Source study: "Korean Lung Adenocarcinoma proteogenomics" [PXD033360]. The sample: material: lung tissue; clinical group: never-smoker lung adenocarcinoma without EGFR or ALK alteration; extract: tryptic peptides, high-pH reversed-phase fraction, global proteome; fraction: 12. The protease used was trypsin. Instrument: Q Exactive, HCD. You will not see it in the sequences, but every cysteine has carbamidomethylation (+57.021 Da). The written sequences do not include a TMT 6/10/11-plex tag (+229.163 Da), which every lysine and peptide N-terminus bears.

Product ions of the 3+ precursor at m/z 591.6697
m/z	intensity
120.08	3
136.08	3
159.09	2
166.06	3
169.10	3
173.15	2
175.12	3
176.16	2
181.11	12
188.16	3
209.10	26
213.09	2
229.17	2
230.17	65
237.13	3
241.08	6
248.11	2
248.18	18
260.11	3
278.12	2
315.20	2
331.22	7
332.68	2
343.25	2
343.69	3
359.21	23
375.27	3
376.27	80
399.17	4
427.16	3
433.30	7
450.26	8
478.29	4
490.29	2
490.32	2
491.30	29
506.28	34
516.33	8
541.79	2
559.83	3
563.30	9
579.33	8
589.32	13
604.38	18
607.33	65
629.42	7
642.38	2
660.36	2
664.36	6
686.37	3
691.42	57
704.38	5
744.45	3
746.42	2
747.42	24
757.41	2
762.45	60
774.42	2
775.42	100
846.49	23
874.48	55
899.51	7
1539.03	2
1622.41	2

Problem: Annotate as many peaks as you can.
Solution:
imm F: 120.08
int(PA): 169.10
int(HA-CO): 181.11
int(HA): 209.10
tag ion: 230.17
int(VH): 237.13
a1: 331.22
b1: 359.21
y1: 376.27
y6++: 450.26
a2: 478.29
y2: 491.30
b2: 506.28
b8++: 541.79
a3: 579.33
b3-H2O: 589.32
y3: 604.38
b3: 607.33
b4-H2O: 686.37
y4: 691.42
b4: 704.38
y5-H2O: 744.45
a5: 747.42
b5-H2O: 757.41
y5: 762.45
b5: 775.42
a6: 846.49
b6: 874.48
y6: 899.51

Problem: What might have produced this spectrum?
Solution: EFTPAVHASLDK (very high)

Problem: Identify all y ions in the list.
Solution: y1, y2, y3, y4, y5 and y6.